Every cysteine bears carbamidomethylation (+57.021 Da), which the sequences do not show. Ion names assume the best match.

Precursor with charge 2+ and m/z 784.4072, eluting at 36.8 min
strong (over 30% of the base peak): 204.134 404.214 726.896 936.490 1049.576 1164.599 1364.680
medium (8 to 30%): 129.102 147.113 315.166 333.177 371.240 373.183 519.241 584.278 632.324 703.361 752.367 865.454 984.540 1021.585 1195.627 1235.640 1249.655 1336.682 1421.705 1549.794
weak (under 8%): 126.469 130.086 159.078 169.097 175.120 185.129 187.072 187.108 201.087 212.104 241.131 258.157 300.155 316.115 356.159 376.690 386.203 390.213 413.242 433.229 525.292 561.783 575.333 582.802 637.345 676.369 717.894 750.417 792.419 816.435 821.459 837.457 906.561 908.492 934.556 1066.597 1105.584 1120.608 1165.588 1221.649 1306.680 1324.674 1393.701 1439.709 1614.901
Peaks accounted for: y1 = 147.11; y2 = 204.13; y3 = 333.18; y4 = 404.21; y5 = 519.24; y6 = 632.32; y7 = 703.36; y10 = 984.54; y12 = 1195.63; y13++ = 676.37; y14++ = 726.90; b3 = 373.18; b5 = 584.28; b7 = 752.37; b7++ = 376.69; b8 = 865.45; b8++ = 433.23; b9 = 936.49; b10 = 1049.58; b10++ = 525.29; b11 = 1164.60; b11++ = 582.80; b12 = 1235.64; b13 = 1364.68; b14 = 1421.71; y1-H2O = 129.10; y1-NH3 = 130.09; y2-NH3 = 187.11; y3-H2O = 315.17; y4-H2O = 386.20; y14-H2O++ = 717.89; b3-NH3 = 356.16; a8 = 837.46; a9 = 908.49; a10 = 1021.59; a13 = 1336.68; a14 = 1393.70; int DA-CO = 159.08; int PA = 169.10; int AL = 185.13; int DA = 187.07; int AE = 201.09; int PN = 212.10; int TR = 258.16; int ALD = 300.16; int DAE = 316.12; int LALD = 413.24
ID: DTRPNPALALDAEGK
ID confidence: 0.99
Competing matches: n/a
Modified residues: none
Chemical formula: C66H110N20O24
Calculated monoisotopic mass: 1566.8002 Da
Bonds covered: 12 of 14
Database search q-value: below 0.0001
Order taken from the database: P4-N5, P6-A7

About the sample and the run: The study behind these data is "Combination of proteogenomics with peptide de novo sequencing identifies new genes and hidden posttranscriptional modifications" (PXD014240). Sample organism: Sordaria macrospora. Sample conditions: strain: R19027 (wild type); genotype: wild type; genome: PRJNA391581; material: mycelium; time: 7 days; medium: BMM liquid medium; method: trypsin digestion, pH 8. Cleaved with trypsin.